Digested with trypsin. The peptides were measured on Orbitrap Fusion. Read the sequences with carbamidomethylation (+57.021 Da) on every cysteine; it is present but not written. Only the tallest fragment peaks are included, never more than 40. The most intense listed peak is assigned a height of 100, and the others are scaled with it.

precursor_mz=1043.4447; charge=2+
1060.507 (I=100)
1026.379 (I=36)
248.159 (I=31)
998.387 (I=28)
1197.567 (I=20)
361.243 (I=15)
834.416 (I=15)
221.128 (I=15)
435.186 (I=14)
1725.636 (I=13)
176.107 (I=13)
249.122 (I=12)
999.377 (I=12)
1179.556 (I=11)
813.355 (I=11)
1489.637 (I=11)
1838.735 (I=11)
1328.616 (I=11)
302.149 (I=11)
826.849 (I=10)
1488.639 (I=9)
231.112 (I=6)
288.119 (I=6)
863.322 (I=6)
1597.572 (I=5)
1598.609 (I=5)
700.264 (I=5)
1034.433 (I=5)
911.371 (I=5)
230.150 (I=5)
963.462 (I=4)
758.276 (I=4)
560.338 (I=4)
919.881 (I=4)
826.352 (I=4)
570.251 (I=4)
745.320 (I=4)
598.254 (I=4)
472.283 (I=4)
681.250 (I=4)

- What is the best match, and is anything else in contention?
  FTADYCMHPEGGCAQLTK (prob. 0.99)

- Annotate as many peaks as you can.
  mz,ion
221.128,a(2)
230.150,y(2)-H2O
231.112,b(2)-H2O
248.159,y(2)
249.122,b(2)
288.119,int(TAD)
302.149,b(3)-H2O
361.243,y(3)
435.186,b(4)
472.283,y(4)-NH3
560.338,y(5)
570.251,a(5)
598.254,b(5)
758.276,b(6)
826.352,y(14)²⁺
834.416,y(8)
863.322,b(15)²⁺
919.881,b(16)²⁺
963.462,y(9)
998.387,a(8)
1026.379,b(8)
1034.433,precursor-H2O²⁺
1060.507,y(10)
1179.556,y(11)-H2O
1197.567,y(11)
1328.616,y(12)
1488.639,y(13)
1489.637,y(13) iso1
1597.572,b(14)
1725.636,b(15)
1838.735,b(16)

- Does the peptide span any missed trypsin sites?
  Count: 0.